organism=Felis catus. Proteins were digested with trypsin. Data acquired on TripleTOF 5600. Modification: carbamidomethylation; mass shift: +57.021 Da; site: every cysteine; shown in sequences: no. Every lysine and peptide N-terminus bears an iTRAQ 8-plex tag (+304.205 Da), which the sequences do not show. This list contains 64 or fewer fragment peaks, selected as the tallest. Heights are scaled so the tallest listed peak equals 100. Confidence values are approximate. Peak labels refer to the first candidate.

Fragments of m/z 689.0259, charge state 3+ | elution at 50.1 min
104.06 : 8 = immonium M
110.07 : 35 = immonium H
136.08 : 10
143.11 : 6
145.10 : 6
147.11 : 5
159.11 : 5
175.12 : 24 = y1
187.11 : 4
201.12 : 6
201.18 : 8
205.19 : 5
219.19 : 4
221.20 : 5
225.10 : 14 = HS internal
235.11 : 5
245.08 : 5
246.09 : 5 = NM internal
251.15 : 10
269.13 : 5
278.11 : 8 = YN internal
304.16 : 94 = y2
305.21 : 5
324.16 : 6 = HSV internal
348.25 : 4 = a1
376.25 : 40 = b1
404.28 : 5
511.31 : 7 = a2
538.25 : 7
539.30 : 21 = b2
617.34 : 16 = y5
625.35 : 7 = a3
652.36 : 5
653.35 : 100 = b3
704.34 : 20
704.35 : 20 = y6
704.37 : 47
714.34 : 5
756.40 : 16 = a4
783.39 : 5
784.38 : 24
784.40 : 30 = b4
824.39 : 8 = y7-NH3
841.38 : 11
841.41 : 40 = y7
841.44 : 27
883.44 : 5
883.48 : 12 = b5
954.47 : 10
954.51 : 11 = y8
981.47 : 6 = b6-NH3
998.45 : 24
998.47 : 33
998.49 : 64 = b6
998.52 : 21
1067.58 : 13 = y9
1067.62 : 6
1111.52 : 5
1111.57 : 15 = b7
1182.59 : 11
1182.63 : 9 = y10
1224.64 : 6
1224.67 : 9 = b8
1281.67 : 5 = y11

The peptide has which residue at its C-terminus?
R, arginine.

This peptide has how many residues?
The peptide is 15 residues long.

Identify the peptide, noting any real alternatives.
- AYNMVDIIHSVVDER 0.99

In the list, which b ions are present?
b1, b2, b3, b4, b5, b6, b7 and b8.